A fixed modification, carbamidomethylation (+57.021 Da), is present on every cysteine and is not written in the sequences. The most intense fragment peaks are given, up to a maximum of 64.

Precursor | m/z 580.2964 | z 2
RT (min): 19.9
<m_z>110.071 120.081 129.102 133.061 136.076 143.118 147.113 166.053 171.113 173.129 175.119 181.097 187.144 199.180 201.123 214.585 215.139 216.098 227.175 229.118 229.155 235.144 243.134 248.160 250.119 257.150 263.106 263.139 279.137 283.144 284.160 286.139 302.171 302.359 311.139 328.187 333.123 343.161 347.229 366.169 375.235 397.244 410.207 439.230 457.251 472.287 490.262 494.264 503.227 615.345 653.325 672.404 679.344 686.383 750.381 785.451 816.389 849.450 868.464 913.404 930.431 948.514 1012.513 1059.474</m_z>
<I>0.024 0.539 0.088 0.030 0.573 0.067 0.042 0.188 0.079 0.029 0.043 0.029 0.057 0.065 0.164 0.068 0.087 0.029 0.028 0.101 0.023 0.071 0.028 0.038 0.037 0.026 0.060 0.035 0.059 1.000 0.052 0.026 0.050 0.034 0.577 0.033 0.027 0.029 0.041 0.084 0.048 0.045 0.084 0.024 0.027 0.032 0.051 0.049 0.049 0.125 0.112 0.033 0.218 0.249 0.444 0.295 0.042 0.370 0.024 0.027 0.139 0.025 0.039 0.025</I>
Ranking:
#1 FYVAGQM[+15.9949]VTK: 99%
Modifications: oxidation on M7
Formula: C53H82N12O15S
Theoretical neutral mass: 1158.5743 Da
Precursor error: +3.4 ppm
Backbone bonds with an ion: 8 of 9
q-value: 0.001
Observed mass: 1158.578 Da
Order not shown by the fragments: G5-Q6
Interpreted peaks: F immonium (120.081), y(1)-H2O+ (129.102), Y immonium (136.076), int. VA-CO (143.118), y(1)+ (147.113), int. VA (171.113), int. VT-CO (173.129), int. VT (201.123), int. YV-CO (235.144), y(2)+ (248.160), int. YV (263.139), a(2)+ (283.144), b(2)+ (311.139), int. GQM[+15.9949] (333.123), y(3)+ (347.229), b(3)+ (410.207), y(4)+ (494.264), y(6)-CH4SO+ (615.345), y(6)+ (679.344), y(7)-CH4SO+ (686.383), y(7)+ (750.381), y(8)-CH4SO+ (785.451), y(8)+ (849.450), y(9)-CH4SO+ (948.514), y(9)+ (1012.513)

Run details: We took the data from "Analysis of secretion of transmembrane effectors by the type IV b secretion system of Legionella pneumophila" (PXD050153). Sample from Legionella pneumophila. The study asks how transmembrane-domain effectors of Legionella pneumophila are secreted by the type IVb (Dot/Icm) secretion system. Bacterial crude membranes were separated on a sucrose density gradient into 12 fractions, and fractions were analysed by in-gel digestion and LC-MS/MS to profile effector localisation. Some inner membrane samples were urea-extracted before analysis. Digested with trypsin. The measurements used Q Exactive as the mass spectrometer and HCD for fragmentation.